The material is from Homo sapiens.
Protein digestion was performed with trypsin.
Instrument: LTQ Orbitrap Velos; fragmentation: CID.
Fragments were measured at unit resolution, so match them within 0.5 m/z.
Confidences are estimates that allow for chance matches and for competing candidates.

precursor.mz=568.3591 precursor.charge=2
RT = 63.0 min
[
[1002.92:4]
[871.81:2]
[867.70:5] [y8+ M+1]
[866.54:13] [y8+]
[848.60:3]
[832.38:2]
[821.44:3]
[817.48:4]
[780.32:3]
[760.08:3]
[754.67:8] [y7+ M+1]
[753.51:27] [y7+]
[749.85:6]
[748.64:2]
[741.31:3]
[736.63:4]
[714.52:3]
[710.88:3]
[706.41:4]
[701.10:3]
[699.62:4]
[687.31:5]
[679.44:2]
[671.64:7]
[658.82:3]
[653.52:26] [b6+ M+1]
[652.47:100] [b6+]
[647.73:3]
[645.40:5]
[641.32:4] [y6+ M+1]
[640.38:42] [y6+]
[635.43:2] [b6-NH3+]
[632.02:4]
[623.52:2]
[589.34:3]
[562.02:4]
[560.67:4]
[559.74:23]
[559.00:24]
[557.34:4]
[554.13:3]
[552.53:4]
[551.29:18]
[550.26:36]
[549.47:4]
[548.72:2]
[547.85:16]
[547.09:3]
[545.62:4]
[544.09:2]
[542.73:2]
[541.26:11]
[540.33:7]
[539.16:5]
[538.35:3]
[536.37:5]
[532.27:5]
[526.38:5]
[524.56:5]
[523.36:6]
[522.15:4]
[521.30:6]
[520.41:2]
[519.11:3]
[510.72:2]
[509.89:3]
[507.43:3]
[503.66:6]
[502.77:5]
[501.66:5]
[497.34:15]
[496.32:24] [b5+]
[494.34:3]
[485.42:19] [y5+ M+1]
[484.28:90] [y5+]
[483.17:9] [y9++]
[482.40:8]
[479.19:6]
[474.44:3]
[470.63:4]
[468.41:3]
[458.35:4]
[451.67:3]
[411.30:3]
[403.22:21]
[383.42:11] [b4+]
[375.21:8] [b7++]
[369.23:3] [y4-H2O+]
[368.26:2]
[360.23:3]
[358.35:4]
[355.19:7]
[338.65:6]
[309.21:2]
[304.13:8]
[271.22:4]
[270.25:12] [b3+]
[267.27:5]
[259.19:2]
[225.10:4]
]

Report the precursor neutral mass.
With 1.00728 as the proton mass, (m/z − 1.00728) × 2 = 1134.704 Da.

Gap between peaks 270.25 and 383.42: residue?
Observed 113.17, residue mass 113.08, matched to leucine or isoleucine (L/I).

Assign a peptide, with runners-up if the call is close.
1. GLVLLRPPASL - 99%

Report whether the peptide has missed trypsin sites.
None.

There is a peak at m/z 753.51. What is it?
You are looking at y7+ at m/z 753.51, which corresponds to the last 7 residues (LRPPASL), charge 1+.

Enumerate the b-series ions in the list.
b3, b4, b5, b6 and b7.

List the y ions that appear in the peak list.
y5, y6, y7, y8 and y9.